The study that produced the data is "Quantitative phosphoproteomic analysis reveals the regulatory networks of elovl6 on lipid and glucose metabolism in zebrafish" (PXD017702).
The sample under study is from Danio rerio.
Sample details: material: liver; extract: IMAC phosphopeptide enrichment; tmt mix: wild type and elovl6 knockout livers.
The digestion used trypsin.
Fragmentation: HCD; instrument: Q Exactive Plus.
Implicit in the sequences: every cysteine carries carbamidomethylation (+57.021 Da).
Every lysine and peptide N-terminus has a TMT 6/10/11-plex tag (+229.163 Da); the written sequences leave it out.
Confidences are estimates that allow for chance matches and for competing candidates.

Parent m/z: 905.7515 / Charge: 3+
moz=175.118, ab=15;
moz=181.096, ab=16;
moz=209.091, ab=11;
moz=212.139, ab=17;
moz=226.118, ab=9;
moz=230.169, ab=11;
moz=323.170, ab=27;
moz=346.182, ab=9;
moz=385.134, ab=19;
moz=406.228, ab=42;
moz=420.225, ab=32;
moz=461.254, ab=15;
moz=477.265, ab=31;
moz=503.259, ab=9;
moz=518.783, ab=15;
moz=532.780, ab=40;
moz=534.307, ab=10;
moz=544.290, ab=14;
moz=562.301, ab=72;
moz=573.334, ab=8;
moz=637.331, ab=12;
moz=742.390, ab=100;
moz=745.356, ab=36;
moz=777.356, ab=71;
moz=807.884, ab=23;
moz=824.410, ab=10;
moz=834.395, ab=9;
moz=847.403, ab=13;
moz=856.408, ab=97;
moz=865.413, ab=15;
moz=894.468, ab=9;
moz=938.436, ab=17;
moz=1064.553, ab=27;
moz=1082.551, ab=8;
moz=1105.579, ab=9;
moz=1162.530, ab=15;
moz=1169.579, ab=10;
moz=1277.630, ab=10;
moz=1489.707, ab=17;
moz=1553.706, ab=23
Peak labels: 175.12 y(1); 637.33 y(5); 894.47 y(8); 1082.55 y(10); 1169.58 y(11); 1553.71 y(15); 777.36 y(15)++; 938.44 y(18)++; 461.25 b(3); 562.30 b(4); 1162.53 b(9); 573.33 y(5)-CH4SO; 1105.58 y(11)-CH4SO; 1277.63 y(13)-CH4SO; 1489.71 y(15)-CH4SO; 745.36 y(15)-CH4SO++; 544.29 b(4)-H2O; 742.39 b(6)-H3PO4; 1064.55 b(9)-H3PO4; 534.31 a(4); 226.12 internal PQ; 323.17 internal PPQ; 385.13 internal PN(deam)GD; 420.23 internal PPQP; 230.17 intact tag
Possible sequences:
* SGSTPT(ph)PPQPN(deam)GDSSTSAVIM(ox)TTR - high
Mods: phosphorylation on T6, deamidation on N11 and oxidation on M21 | Elemental formula: C105[13C]4H181N29[15N]O46PS | Monoisotopic mass: 2714.2309 Da | Mass error: +0.6 ppm | Backbone bonds with an ion: 9 of 23 | Organism: Danio rerio | Measured neutral mass: 2714.233 Da | Residues whose order the peaks leave open: S1-S3, P5-T6, P7-Q9, P10-D13, S15-T16, S17-V19, I20-T23